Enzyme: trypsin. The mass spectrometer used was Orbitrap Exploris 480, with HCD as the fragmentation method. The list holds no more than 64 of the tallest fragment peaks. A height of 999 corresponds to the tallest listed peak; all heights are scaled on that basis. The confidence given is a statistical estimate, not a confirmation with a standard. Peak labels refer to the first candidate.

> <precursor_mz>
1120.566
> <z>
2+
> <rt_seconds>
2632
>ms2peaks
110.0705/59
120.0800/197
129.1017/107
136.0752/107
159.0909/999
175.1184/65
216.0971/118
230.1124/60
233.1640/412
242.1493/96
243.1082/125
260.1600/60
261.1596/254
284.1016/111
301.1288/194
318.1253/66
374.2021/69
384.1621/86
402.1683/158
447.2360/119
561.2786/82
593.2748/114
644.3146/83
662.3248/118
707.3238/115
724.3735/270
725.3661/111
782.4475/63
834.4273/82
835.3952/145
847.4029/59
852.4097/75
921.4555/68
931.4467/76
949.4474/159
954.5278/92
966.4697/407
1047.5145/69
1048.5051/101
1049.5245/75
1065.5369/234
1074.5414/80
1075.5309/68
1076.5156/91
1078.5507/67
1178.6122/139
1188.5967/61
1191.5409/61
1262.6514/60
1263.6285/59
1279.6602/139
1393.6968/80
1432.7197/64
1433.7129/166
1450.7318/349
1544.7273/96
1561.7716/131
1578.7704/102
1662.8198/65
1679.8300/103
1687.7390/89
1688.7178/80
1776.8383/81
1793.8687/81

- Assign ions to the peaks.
  - imm. H, 110.0705
- imm. F, 120.0800
- imm. W, 159.0909
- internal NT, 216.0971
- internal TQ, 230.1124
- a(2), 233.1640
- y(2)-H2O, 242.1493
- internal NQ, 243.1082
- y(2), 260.1600
- b(2), 261.1596
- internal WN, 301.1288
- y(3), 374.2021
- b(3), 447.2360
- b(4), 561.2786
- b(5)-H2O, 644.3146
- b(5), 662.3248
- y(7), 724.3735
- y(8)-NH3, 835.3952
- b(7), 847.4029
- y(8), 852.4097
- y(9)-NH3, 949.4474
- y(9), 966.4697
- y(10)-NH3, 1048.5051
- y(10), 1065.5369
- y(11), 1178.6122
- y(12)-NH3, 1262.6514
- y(12), 1279.6602
- y(13), 1393.6968
- y(14)-H2O, 1432.7197
- y(14)-NH3, 1433.7129
- y(14), 1450.7318
- y(15)-NH3, 1561.7716
- y(15), 1578.7704
- y(16)-NH3, 1662.8198
- y(16), 1679.8300
- y(17)-NH3, 1776.8383
- y(17), 1793.8687

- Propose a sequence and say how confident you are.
  FIWNTQGNTLVNQHGGVNQI (99%)

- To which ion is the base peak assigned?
  The peak at m/z 159.0909 belongs to imm. W, i.e. the immonium ion of tryptophan.